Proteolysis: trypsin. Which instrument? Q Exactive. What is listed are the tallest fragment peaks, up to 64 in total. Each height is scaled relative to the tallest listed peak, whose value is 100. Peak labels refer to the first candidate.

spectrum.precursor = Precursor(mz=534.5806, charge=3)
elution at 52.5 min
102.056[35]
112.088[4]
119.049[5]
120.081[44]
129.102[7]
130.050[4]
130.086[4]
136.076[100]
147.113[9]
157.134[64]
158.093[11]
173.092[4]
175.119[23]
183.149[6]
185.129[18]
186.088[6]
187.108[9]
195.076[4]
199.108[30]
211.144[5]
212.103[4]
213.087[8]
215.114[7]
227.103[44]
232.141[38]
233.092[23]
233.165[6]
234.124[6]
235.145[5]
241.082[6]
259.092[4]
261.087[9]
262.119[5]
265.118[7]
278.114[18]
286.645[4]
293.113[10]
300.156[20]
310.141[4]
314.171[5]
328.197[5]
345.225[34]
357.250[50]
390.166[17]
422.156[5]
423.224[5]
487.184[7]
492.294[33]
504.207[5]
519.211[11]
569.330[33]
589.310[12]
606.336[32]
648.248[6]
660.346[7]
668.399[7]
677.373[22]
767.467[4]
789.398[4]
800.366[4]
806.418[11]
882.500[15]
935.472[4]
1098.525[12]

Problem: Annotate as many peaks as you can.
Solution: 175.119 = y1 +R, 232.141 = y2 +G, 345.225 = y3 +L, 492.294 = y4 +F, 606.336 = y5 +N, 677.373 = y6 +A, 806.418 = y7 +E, 1098.525 = y9 +YE, 278.114 = b2 +YN, 504.207 = b4 +PE, 158.093 = y1-NH3, 215.114 = y2-NH3, 328.197 = y3-NH3, 589.310 = y5-NH3, 660.346 = y6-NH3, 789.398 = y7-NH3, 261.087 = b2-NH3, 487.184 = b4-NH3, 186.088 = AN internal, 199.108 = PE-CO internal, 212.103 = NP internal, 227.103 = PE internal, 234.124 = NF-CO internal, 241.082 = EE-H2O internal, 259.092 = EE internal, 262.119 = NF internal, 265.118 = EY-CO internal, 293.113 = EY internal, 390.166 = PEY internal, 422.156 = EYE internal, 519.211 = PEYE internal, 648.248 = PEYEE internal, 102.056 = imm E, 112.088 = imm R-NH3, 120.081 = imm F, 136.076 = imm Y

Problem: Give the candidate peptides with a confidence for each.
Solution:
1. YNPEYEEANFLGR (99%)
Probably mixed in: AIDVVPDPLK, 2+, precursor 533.81. Ions: 147.113 = y1, 185.129 = b2, 300.156 = b3, 357.250 = y3, 569.330 = y5, 668.399 = y6, 767.467 = y7, 882.500 = y8